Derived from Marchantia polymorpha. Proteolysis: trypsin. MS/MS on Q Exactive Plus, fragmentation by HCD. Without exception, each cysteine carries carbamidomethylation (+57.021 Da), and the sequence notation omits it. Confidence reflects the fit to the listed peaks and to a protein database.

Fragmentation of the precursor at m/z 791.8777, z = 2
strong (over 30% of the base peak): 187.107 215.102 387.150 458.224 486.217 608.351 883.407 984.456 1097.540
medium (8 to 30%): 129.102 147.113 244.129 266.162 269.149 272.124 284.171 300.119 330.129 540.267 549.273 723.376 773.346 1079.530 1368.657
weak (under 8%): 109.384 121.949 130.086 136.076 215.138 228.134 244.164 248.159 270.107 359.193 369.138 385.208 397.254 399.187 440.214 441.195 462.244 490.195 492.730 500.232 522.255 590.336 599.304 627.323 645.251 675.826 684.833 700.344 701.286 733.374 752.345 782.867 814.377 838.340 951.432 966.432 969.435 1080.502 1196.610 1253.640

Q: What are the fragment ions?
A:
129.102  y1-H2O
130.086  y1-NH3
147.113  y1
187.107  a2
215.102  b2
215.138  int. LT
228.134  int. NI
266.162  y2-H2O
272.124  int. VDG
284.171  y2
330.129  b3
369.138  b4-H2O
385.208  int. DGVL
387.150  b4
397.254  y3
440.214  int. DPNI
458.224  a5
462.244  int. PNIH
486.217  b5
490.195  int. LTCD
492.730  y8++
540.267  y9-H2O++
549.273  y9++
599.304  b6
608.351  y5
627.323  y11++
675.826  y12-H2O++
684.833  y12++
700.344  b7
723.376  y6
782.867  prec-H2O++
883.407  y7
984.456  y8
1079.530  y9-H2O
1080.502  y9-NH3
1097.540  y9
1196.610  y10
1253.640  y11
1368.657  y12

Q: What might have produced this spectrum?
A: {"DVDGVLTCDPNIHK": "firm, 99%"}

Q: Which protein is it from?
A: aspartate kinase (AXG93_3415s1120, A0A176WGT5), residues 331 to 344 (other genes whose proteins hold it: 1).

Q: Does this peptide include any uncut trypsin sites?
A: Zero.

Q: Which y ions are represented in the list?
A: y1, y2, y3, y5, y6, y7, y8, y9, y10, y11 and y12.